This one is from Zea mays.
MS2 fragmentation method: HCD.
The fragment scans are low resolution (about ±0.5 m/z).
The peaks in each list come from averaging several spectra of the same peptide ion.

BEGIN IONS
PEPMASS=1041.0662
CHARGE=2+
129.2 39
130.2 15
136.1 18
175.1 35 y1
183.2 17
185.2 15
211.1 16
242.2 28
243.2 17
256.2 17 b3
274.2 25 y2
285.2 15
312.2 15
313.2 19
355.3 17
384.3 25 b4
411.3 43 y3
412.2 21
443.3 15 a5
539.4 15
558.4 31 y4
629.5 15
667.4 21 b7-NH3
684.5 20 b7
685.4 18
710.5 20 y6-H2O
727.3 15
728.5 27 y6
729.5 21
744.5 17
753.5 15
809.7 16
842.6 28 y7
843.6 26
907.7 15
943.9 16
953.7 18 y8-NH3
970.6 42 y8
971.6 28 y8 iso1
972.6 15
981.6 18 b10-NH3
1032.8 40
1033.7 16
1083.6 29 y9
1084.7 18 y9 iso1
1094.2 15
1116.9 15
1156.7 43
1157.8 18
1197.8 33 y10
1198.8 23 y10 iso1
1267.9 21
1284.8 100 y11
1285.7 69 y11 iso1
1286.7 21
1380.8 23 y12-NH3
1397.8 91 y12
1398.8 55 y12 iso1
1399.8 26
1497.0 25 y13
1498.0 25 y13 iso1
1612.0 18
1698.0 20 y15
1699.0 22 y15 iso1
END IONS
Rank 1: AALQSNVLSNLQNGLFHVR [99%]
Modifications: none